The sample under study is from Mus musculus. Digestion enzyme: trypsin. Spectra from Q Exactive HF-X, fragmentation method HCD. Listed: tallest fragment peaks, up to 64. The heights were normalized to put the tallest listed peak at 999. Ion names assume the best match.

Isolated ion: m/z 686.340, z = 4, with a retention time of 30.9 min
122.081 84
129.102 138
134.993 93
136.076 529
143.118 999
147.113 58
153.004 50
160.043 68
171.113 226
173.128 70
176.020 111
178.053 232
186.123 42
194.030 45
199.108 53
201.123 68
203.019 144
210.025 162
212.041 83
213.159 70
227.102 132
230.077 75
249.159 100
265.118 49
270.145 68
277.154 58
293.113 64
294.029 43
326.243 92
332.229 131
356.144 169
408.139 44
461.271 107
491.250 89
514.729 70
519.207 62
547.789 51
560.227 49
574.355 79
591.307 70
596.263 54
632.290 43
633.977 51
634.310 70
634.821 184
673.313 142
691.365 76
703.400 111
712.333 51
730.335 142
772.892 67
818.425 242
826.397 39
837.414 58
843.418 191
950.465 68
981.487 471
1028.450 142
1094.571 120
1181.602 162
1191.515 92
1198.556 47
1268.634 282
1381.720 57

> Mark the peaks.
m/z 143.12: a2
m/z 136.08: Y immonium
m/z 981.49: y8
m/z 1268.63: y11
m/z 818.43: y7
m/z 171.11: b2
m/z 843.42: b8
m/z 634.82: y11²⁺
m/z 356.14: int PEE
m/z 1181.60: y10
m/z 730.34: b7
m/z 129.10: y1-H2O
m/z 227.10: int PE
m/z 332.23: y3
m/z 1094.57: y9
m/z 703.40: y6
m/z 461.27: y4
m/z 249.16: int YL-CO
m/z 491.25: y8²⁺
m/z 574.36: y5
m/z 691.37: y12²⁺
m/z 230.08: int ND
m/z 173.13: int LS-CO
m/z 634.31: y16³⁺ 13C
m/z 591.31: y10²⁺
m/z 201.12: int LS
m/z 950.47: y16²⁺
m/z 772.89: y13²⁺
m/z 293.11: int EY
m/z 519.21: int PEEY
m/z 277.15: int YL
m/z 147.11: y1
m/z 837.41: y14²⁺
m/z 1381.72: y12
m/z 199.11: int PE-CO
m/z 633.98: y16³⁺
m/z 547.79: y9²⁺
m/z 265.12: int EY-CO
m/z 1198.56: b11
m/z 408.14: int YDE
m/z 632.29: int PEEYL
m/z 186.12: int GK
m/z 826.40: b8-NH3

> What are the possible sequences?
{"GINDSKDLPEEYLSSIYDEIEGKK": "99%"}